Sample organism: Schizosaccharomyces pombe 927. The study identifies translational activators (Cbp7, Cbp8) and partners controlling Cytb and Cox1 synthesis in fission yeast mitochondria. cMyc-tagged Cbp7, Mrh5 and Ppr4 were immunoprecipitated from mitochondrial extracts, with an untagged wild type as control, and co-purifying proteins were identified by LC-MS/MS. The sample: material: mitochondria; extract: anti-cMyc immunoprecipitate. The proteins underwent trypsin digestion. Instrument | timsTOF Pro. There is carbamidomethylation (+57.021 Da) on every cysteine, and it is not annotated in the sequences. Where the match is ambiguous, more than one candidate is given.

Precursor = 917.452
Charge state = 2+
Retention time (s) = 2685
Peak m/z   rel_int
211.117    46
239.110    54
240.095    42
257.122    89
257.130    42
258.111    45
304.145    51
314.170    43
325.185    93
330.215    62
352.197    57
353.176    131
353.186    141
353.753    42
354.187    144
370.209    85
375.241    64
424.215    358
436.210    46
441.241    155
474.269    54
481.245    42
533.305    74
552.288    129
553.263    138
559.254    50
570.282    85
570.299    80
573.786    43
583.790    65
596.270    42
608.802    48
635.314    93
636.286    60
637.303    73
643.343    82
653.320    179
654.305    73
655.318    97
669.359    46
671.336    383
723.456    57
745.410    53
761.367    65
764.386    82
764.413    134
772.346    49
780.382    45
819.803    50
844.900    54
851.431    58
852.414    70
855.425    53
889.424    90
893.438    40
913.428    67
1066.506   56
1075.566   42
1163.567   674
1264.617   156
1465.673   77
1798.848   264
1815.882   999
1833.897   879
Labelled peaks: 239.110 -> b2-H2O+; 240.095 -> b2-NH3+; 257.122 -> b2+; 314.170 -> int. LAE; 352.197 -> b3-H2O+; 353.186 -> b3-NH3+; 370.209 -> b3+; 375.241 -> y3+; 424.215 -> b4-NH3+; 441.241 -> b4+; 533.305 -> y5+; 552.288 -> b5-H2O+; 553.263 -> b5-NH3+; 570.282 -> b5+; 643.343 -> a6+; 653.320 -> b6-H2O+; 654.305 -> b6-NH3+; 671.336 -> b6+; 764.386 -> y8+; 780.382 -> y16-H2O++; 844.900 -> y17-NH3++; 851.431 -> y9+; 852.414 -> b8-NH3+; 1066.506 -> y11+; 1163.567 -> y12+; 1264.617 -> y13+; 1833.897 -> precursor+
First choice: QQLAETPTNSGSSSALSR 0.99
PTMs: none | Molecular formula: C73H124N24O31 | Bonds covered: 10 of 17 | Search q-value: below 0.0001 | From protein: Glycerophosphocholine acyltransferase 1 (gpc1, O94673) | Residues: 386-403 | Order not fixed by the main ion series: T8-N9, G11-S13, S14-A15, L16-R18